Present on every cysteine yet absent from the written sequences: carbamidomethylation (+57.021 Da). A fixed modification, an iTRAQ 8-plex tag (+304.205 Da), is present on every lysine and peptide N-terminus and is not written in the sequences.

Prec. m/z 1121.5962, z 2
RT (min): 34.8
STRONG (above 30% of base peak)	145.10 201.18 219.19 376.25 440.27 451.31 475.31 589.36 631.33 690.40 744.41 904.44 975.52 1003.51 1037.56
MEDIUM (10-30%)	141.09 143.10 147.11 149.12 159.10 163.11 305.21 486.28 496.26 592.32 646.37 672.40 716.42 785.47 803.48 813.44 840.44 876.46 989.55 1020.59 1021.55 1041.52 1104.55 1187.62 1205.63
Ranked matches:
* AVNTIGESEPLCTDK (confidence 99%)
Monoisotopic mass: 2241.1772 Da; Mass error: +0.3 ppm; Intensity explained: 37%; Cleavages seen: 8 of 14; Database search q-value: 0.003; Source protein: Projectin (C7M84_009914, A0A423T5F8); Species: Penaeus vannamei; Residues the ladder does not order: G6-E7, S8-E9, P10-D14
Fragment matches:
305.21 whole tag
376.25 b1
451.31 y1
475.31 b2
589.36 b3
672.40 b4-H2O
690.40 b4
785.47 b5-H2O
803.48 b5
989.55 b7
1037.56 y6
1187.62 b9-H2O
1205.63 b9

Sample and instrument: The specimen is from Penaeus vannamei. The sample: material: hepatopancreas; treatment: white spot syndrome virus infection; time: 12 h post infection. enzyme=trypsin. Which instrument? Q Exactive HF.